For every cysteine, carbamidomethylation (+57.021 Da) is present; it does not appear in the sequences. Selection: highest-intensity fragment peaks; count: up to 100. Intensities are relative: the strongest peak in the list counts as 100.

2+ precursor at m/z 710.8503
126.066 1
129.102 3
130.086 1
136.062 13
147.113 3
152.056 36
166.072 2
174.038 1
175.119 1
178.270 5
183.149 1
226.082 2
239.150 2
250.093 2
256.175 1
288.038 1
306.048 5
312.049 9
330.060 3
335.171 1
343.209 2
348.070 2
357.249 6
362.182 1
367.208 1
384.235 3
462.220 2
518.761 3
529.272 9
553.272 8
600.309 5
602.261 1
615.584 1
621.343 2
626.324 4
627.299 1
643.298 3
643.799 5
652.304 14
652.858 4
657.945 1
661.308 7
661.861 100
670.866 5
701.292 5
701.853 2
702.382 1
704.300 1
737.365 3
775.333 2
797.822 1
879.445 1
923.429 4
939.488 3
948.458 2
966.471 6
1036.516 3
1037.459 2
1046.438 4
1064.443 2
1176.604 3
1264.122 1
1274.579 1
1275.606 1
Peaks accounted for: y1 +K 147.113, y3 +PI 357.249, y7 702.382, y10 +PAS[Phospho] 1037.459, y12(2+) +RQ 661.308, b2 +VR 256.175, b3 +Q 384.235, b10 1064.443, b12 +PI 1274.579, y1-18 129.102, y1-17 130.086, y10-98 939.488, y12-18(2+) 652.304, b2-17 239.150, b3-17 367.208, b6-98 621.343, b9-98 879.445, b10-98 966.471, b10-18 1046.438, b12-98 1176.604, p-98(2+) 661.861, p-18(2+) 701.853
Possible identities:
1) VRQPAS[Phospho]NSGSPIK (strong, 85%)
2) VRQPASNS[Phospho]GSPIK (very weak, 10%)
3) VRQPASNSGS[Phospho]PIK (very weak, 5%)
Elemental formula: C56H98N19O22P | Calculated monoisotopic mass: 1419.6871 Da | Error: -0.8 ppm | Backbone bonds with an ion: 6 of 12 | Order not fixed by the main ion series: P4-S6, N7-S10, P11-I12

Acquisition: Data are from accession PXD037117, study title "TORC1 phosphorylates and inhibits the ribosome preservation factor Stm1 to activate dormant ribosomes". The study's record names Saccharomyces cerevisiae and Homo sapiens. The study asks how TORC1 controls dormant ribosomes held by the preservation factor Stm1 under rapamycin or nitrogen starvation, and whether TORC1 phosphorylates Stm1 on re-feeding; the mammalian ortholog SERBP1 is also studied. Sample details: extract: phosphopeptides (Fe(III)-IMAC enrichment). Instrument | Orbitrap Fusion Lumos.